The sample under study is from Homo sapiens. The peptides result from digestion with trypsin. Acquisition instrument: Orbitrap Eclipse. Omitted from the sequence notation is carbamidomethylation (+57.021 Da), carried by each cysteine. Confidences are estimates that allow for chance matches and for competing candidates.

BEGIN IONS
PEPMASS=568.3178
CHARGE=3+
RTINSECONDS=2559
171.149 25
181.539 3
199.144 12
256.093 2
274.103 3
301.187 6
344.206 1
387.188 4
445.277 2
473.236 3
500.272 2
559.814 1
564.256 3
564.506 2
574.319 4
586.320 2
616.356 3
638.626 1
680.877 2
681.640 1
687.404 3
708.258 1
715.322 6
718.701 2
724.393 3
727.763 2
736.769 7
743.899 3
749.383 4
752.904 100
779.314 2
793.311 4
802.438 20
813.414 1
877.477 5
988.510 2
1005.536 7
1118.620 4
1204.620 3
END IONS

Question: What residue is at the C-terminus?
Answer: K = lysine.

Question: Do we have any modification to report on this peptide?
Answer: No, none to report.

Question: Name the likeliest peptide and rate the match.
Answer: VVGSELIQKYLGDGPK
ID confidence: very strong
Close rivals: none close

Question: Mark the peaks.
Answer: y3 (301.19) | y5 (473.24) | y6 (586.32) | y7 (749.38) | y8 (877.48) | y9 (1005.54) | y10 (1118.62) | y10++ (559.81) | y11++ (616.36) | y12++ (680.88) | y13++ (724.39) | y14++ (752.90) | y15++ (802.44) | b2 (199.14) | y9-NH3 (988.51) | y14-H2O++ (743.90) | a2 (171.15) | internal GSE-H2O (256.09) | internal GSE (274.10) | internal GSEL (387.19)